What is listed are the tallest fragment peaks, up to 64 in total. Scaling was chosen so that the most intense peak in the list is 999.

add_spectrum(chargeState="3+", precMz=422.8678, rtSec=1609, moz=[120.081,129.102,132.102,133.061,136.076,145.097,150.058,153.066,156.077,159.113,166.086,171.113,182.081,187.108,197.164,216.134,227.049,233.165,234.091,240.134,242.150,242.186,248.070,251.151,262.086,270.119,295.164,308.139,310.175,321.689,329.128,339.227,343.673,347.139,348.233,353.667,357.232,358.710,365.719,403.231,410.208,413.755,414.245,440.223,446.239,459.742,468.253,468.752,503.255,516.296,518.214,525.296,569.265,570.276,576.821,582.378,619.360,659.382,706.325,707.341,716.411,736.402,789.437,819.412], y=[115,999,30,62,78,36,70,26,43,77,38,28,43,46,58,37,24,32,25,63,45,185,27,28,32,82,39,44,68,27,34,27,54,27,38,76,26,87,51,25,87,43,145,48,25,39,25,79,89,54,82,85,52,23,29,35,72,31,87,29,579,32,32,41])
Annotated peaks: y1 +N at 133.061; y2 +H at 270.119; y4 +GL at 440.223; y5 +E at 569.265; y6 +H at 706.325; y6²⁺ at 353.667; y7 +L at 819.412; y7²⁺ at 410.208; y8²⁺ +V at 459.742; y9²⁺ +S at 503.255; b2 +TC[+57.0215] at 262.086; a2 at 234.091
Candidate peptides:
1. TC[+57.0215]SVLHEGLHN (prob. 99%)
Formula: C52H83N17O18S
Precursor error: -0.6 ppm
Matched intensity: 15%
Bonds covered: 8 of 10
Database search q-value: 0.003
Cleavage: one end was not made by the enzyme
Order not fixed by the main ion series: T1-C2, G8-L9

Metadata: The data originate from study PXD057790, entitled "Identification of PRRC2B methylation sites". The sample under study is from Homo sapiens. The study asks whether arginines in the RG-rich regions of the human RNA-binding protein PRRC2B are methylated. HA-tagged PRRC2B was immunoprecipitated from transfected HEK 293T cells, digested with chymotrypsin and analysed by LC-MS/MS to map methylated arginines. Experimental condition: strain: HEK 293T; extract: chymotrypsin digest. The digestion used chymotrypsin. Instrument = Q Exactive; fragmentation = HCD.